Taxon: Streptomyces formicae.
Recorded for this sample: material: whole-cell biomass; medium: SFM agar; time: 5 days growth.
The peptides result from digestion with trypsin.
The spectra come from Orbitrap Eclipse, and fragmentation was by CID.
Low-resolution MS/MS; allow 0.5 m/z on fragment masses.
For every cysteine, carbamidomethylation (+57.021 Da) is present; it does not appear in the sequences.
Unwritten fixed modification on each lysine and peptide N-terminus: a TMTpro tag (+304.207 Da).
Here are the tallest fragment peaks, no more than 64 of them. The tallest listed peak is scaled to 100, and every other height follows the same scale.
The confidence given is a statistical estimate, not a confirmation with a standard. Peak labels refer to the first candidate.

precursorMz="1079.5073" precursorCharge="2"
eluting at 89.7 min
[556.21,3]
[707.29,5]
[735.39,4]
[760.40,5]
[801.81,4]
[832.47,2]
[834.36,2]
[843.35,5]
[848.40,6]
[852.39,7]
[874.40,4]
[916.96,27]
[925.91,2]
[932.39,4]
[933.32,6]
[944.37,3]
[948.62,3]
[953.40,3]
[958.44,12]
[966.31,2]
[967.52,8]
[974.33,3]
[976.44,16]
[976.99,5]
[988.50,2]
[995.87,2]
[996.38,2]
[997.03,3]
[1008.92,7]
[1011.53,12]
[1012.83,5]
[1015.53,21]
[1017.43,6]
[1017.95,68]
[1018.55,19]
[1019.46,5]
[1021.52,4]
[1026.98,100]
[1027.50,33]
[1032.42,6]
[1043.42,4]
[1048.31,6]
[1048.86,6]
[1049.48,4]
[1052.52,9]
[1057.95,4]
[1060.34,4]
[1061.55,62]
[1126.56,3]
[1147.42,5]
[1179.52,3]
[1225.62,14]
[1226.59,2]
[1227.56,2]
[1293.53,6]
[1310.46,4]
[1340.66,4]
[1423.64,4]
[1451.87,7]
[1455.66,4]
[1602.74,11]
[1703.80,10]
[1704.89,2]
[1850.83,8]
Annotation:
556.21 → y5
707.29 → a6
735.39 → b6
848.40 → b7
933.32 → y8
1011.53 → b8
1032.42 → y9
1126.56 → b9
1147.42 → y10
1225.62 → b10
1226.59 → b10 13C
1310.46 → y11
1340.66 → b11
1423.64 → y12
1455.66 → b12
1602.74 → b13
1703.80 → b14
1704.89 → b14 13C
1850.83 → b15
Best hit: GSGTGALYDVDDFTFTTS - good, 90%
Modified residues: only the fixed ones
Elemental formula: C89[13C]7H141N19[15N]2O35
Calculated monoisotopic mass: 2157.0074 Da
Backbone bonds with an ion: 10 of 17
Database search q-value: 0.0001
Protein match: Cytochrome (KY5_6931, A0A291QJP6)
Protein positions: 804-821
Taxon: Streptomyces formicae
Order not shown by the fragments: G1-A6, T16-S18